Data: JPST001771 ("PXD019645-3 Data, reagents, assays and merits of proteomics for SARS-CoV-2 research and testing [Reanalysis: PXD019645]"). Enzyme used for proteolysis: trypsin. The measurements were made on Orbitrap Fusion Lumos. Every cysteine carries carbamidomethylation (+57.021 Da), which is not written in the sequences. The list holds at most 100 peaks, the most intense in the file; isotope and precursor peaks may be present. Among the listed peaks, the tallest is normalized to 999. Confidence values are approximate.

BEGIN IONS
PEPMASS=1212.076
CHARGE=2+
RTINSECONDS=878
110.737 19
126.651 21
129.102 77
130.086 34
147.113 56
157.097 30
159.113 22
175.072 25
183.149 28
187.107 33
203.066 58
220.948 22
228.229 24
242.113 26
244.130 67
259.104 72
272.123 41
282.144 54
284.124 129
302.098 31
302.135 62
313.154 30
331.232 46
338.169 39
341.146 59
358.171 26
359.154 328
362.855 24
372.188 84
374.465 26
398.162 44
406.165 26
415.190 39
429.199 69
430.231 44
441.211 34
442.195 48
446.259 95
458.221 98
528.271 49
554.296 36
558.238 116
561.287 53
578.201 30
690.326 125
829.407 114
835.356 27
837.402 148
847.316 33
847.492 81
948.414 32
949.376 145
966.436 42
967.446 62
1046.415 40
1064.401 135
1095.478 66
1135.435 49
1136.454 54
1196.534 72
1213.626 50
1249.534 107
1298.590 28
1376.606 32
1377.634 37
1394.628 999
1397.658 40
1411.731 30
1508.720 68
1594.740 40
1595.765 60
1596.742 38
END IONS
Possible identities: {"DSVGVSGNLSLPTTEEFEDDAIK": "99%"}
Monoisotopic mass: 2422.1387 Da
Explained intensity: 65%
Backbone bonds with an ion: 15 of 22
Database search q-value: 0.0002
Precursor neutral mass: 2422.137 Da
Residues whose order the peaks leave open: D1-S2, S6-L9, S10-L11, P12-T13, A21-I22
Matched peaks: y12 = 1394.628, b4 = 359.154, y7 = 837.402, b3-18 = 284.124, y6 = 690.326, PTTEE internal = 558.238, b9 = 829.407, b5 = 458.221, y4 = 446.259, SGNL internal = 372.188, y1-18 = 129.102, y10 = 1196.534, SGN internal = 259.104, PTTE internal = 429.199, SVG internal = 244.130, y9 = 1095.478, b3 = 302.135, b4-18 = 341.146, b2 = 203.066, y1 = 147.113, y5 = 561.287, y3 = 331.232, a5 = 430.231, y8 = 966.436, y14 = 1594.740, y1-17 = 130.086, SV internal = 187.107, y12-18 = 1376.606, DDA internal = 302.098, VG internal = 157.097, VSGN internal = 358.171, a2 = 175.072, SV-28 internal = 159.113